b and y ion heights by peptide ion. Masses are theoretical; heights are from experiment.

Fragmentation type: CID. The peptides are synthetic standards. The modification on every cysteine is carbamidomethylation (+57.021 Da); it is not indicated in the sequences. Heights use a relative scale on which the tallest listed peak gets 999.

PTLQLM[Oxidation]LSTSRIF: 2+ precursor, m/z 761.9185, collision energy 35
279.170	16	y2
312.192	15	b3
412.237	8	y7(2+)
435.271	61	y3
440.250	76	b4
522.303	92	y4
542.297	8	y9(2+)
553.334	67	b5
606.326	22	y10(2+)
622.837	999	b11(2+)
623.351	999	y5
662.868	39	y11(2+)
679.379	897	b12(2+)
700.370	57	b6
710.383	241	y6
713.392	20	y12(2+)
813.454	72	b7
823.467	162	y7
900.486	55	b8
970.503	220	y8
1001.534	20	b9
1083.587	182	y9
1088.566	17	b10
1211.645	104	y10
1244.667	34	b11
1324.729	55	y11
1357.751	4	b12
1425.777	10	y12

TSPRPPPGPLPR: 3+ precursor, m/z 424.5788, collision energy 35
175.119	1	y1
189.087	83	b2
221.624	1	b4(2+)
241.658	15	y4(2+)
270.150	3	b5(2+)
270.169	3	y5(2+)
272.172	3	y2
318.677	11	b6(2+)
318.695	11	y6(2+)
367.203	10	b7(2+)
367.221	10	y7(2+)
385.256	1	y3
395.714	4	b8(2+)
415.748	44	y8(2+)
442.241	12	b4
444.240	1	b9(2+)
482.309	12	y4
493.798	4	y9(2+)
500.782	2	b10(2+)
539.294	11	b5
539.330	11	y5
542.325	999	y10(2+)
549.309	1	b11(2+)
585.841	10	y11(2+)
636.346	12	b6
636.383	12	y6
733.399	1	b7
733.436	1	y7
790.421	3	b8
830.488	1	y8

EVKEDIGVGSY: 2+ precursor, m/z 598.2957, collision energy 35
182.081	390	y1
229.118	47	b2
269.113	192	y2
301.145	88	b5(2+)
326.135	877	y3
357.213	40	b3
386.198	15	b7(2+)
425.203	114	y4
464.243	149	b9(2+)
482.225	999	y5
486.256	111	b4
507.759	376	b10(2+)
533.774	18	y10(2+)
710.336	39	y7
714.367	351	b6
771.388	69	b7
839.378	163	y8
870.457	789	b8
927.478	116	b9
967.473	251	y9
1014.510	182	b10
1066.542	4	y10

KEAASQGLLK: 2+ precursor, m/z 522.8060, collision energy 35
147.113	5	y1
244.129	23	b5(2+)
258.145	72	b2
260.197	127	y2
308.158	4	b6(2+)
323.200	13	y6(2+)
329.182	115	b3
336.669	7	b7(2+)
358.719	23	y7(2+)
373.281	25	y3
393.211	26	b8(2+)
394.237	32	y8(2+)
400.219	75	b4
430.302	118	y4
449.753	164	b9(2+)
487.251	101	b5
558.361	40	y5
615.310	31	b6
645.393	215	y6
672.331	71	b7
716.430	352	y7
785.415	280	b8
787.467	808	y8
898.499	794	b9
916.510	999	y9

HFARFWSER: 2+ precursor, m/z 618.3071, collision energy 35
175.119	84	y1
285.135	366	b2
304.162	56	y2
330.174	14	b5(2+)
356.172	41	b3
362.674	17	y5(2+)
391.194	108	y3
423.214	40	b6(2+)
440.725	60	y6(2+)
466.730	57	b7(2+)
476.243	180	y7(2+)
512.273	160	b4
531.251	198	b8(2+)
549.778	175	y8(2+)
577.273	255	y4
659.341	58	b5
724.341	404	y5
845.421	144	b6
880.442	31	y6
932.453	56	b7
951.480	89	y7
1061.495	999	b8
1098.548	22	y8

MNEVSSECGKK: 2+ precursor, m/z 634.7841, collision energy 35
246.091	180	b2
375.133	347	b3
447.721	25	y8(2+)
474.202	158	b4
492.260	105	y4
512.242	167	y9(2+)
561.234	230	b5
569.264	115	y10(2+)
621.302	53	y5
708.334	220	y6
777.308	107	b7
795.367	999	y7
894.435	372	y8
994.360	17	b9
1023.478	252	y9
1122.455	120	b10
1137.521	85	y10